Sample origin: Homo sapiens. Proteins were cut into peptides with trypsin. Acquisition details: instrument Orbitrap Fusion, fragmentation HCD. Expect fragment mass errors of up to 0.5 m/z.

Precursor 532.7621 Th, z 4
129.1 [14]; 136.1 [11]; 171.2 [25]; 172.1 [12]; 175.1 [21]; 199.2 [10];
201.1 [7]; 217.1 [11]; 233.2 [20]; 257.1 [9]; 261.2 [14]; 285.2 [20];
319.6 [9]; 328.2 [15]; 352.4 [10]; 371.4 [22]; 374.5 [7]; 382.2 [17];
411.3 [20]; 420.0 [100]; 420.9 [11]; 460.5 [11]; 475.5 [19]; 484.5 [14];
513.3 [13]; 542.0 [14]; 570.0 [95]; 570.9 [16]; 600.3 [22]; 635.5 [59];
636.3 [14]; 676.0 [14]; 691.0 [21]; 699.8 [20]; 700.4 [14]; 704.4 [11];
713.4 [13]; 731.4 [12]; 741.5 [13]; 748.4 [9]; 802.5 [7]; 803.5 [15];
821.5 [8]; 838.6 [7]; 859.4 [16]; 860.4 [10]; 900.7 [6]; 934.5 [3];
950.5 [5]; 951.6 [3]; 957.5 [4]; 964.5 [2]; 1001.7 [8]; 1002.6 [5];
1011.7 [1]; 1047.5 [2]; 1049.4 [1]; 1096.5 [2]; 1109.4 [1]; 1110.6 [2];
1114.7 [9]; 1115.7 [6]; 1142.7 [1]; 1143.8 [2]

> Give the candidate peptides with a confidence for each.
MIHMSMQMGNEPPISLRR
Conf.: 0.99
Alternatives: -

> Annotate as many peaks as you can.
m/z 175.1: y(1)
m/z 217.1: a(2)
m/z 257.1: b(4)²⁺
m/z 371.4: y(6)²⁺
m/z 382.2: b(3)
m/z 420.0: y(7)²⁺
m/z 484.5: y(8)²⁺
m/z 513.3: b(4)
m/z 570.0: y(10)²⁺
m/z 600.3: b(5)
m/z 635.5: y(11)²⁺
m/z 699.8: y(12)²⁺
m/z 713.4: b(6)-H2O
m/z 731.4: b(6)
m/z 741.5: y(6)
m/z 821.5: y(7)-NH3
m/z 838.6: y(7)
m/z 859.4: b(7)
m/z 860.4: b(7) 13C
m/z 950.5: y(8)-NH3
m/z 951.6: y(8)-NH3 13C
m/z 1047.5: b(9)

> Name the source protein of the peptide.
Nuclear pore complex protein Nup205 (NUP205, Q92621), residues 420 to 437.

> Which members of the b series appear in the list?
b3, b4, b5, b6, b7 and b9.

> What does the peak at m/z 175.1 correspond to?
Peak m/z 175.1 -> y(1): the last residue (R), charge 1+.